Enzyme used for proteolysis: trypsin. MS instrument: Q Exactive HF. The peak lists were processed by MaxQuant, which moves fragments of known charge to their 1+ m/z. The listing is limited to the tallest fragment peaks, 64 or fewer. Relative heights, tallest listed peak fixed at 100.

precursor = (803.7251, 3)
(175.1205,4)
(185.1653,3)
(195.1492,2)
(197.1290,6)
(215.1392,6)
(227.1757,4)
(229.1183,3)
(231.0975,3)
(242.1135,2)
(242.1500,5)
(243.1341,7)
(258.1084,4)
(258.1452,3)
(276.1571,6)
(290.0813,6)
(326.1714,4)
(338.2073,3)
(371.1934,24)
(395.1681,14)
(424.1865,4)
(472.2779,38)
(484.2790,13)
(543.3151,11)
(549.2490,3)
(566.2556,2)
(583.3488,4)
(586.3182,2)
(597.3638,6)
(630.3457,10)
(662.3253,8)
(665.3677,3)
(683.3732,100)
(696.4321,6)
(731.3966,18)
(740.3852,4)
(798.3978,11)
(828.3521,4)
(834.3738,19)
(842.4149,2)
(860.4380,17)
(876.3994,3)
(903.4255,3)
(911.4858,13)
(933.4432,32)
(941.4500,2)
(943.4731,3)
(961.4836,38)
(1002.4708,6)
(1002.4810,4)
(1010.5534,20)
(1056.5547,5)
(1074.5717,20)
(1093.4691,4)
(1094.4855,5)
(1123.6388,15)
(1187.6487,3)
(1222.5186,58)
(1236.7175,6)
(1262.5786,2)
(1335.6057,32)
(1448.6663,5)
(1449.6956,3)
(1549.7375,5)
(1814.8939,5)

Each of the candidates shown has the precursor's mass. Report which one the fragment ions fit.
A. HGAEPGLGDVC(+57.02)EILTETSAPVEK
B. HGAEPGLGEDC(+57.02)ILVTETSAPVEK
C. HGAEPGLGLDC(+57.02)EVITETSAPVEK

Answer: A (HGAEPGLGDVC(+57.02)EILTETSAPVEK). Matched fragment ions of the b and y series: 18 for A, 12 for B and 14 for C.

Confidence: near certain
Ion assignments:
1222.5186 b12
472.2779 y4
961.4836 y9
1335.6057 b13
933.4432 b10
1074.5717 y10
834.3738 b9
731.3966 y7
860.4380 y8
395.1681 b4
543.3151 y5
630.3457 y6
662.3253 b7
243.1341 int(EI)
276.1571 y2
215.1392 int(LT)
197.1290 int(PV)
290.0813 int(C(+57.02)E)
1056.5547 y10-H2O
1549.7375 b15
326.1714 int(PVE)
1093.4691 b11
258.1084 int(GAE)
227.1757 int(IL)
549.2490 b6
1187.6487 y11
943.4731 y9-H2O
258.1452 y2-H2O
229.1183 int(VE)
231.0975 int(TE)